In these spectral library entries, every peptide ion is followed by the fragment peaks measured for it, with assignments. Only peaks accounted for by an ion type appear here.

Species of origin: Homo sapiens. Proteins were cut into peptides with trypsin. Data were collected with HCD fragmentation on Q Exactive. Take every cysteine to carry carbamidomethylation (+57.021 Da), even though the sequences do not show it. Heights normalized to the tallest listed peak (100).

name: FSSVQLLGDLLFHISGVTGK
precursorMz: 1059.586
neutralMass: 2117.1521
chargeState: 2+
Mz: [101.07,110.07,120.08,129.10,147.11,187.11,204.13,217.10,228.13,235.11,242.15,297.16,304.13,305.18,315.17,322.14,402.20,403.20,461.27,548.31,661.39,798.45,945.52,1171.69,1286.71,1343.73,1456.82,1569.90]
rel_int: [18,29,86,35,23,23,33,18,37,32,34,21,100,77,31,22,17,40,28,61,38,56,49,26,17,78,58,25]
assignment: ["Imm-Q","Imm-H","Imm-F","y1-H2O","y1","y2-NH3","y2","b2-H2O","internal VQ","b2","internal QL","internal SVQ-H2O","b3-H2O","y3","internal SVQ","b3","internal SSVQ","b4-H2O","y5","y6","y7","y8","y9","y11","y12","y13","y14","y15"]
Estimated confidence: confident, 99%

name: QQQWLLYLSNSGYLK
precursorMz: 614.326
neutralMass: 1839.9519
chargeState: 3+
Mz: [129.10,130.09,136.08,147.11,159.09,173.13,201.12,202.08,240.10,249.16,257.13,260.20,277.16,308.12,368.16,385.18,480.28,553.25,554.24,567.32,571.26,666.34,667.32,681.36,684.35,768.39,779.42,780.41,797.43,881.48,1044.54]
rel_int: [8,8,100,10,5,5,8,4,5,17,7,8,6,4,12,6,6,5,10,8,7,7,6,9,11,35,5,4,9,16,10]
assignment: ["y1-H2O","y1-NH3","Imm-Y","y1","Imm-W","internal LS-CO","internal LS","internal SN","b2-NH3","internal LY-CO","b2","y2","internal LY","internal SGY","b3-NH3","b3","y4","b4-H2O","b4-NH3","y5","b4","b5-H2O","b5-NH3","y6","b5","y7","b6-H2O","b6-NH3","b6","y8","y9"]
Estimated confidence: confident, 99%